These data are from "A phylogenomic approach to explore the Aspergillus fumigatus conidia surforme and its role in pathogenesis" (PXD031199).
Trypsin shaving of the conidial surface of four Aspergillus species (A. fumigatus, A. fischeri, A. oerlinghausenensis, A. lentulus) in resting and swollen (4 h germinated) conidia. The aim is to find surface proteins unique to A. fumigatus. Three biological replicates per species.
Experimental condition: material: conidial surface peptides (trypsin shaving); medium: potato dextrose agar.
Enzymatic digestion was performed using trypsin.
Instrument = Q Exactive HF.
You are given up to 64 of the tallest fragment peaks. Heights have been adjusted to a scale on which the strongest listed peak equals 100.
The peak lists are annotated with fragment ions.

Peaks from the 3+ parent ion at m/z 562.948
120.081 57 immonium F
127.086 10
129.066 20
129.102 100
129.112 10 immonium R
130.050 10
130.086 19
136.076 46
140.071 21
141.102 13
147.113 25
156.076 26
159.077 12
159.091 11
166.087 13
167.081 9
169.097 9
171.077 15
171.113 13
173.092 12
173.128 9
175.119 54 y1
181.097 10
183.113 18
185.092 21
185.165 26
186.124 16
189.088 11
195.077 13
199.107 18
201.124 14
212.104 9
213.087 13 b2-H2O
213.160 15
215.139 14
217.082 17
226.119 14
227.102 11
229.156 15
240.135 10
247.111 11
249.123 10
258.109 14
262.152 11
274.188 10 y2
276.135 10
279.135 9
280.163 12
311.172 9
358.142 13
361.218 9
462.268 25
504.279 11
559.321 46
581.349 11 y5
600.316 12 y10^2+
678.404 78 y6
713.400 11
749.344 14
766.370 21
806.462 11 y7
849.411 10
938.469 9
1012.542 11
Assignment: ETEQVM[Oxidation]FQPGHIVR, 0.85
Elemental formula: C73H115N21O23S
Neutral mass: 1685.822 Da
Specificity: one end was not made by the enzyme
Residues the ladder does not order: E1-Q4, V5-F7, G10-I12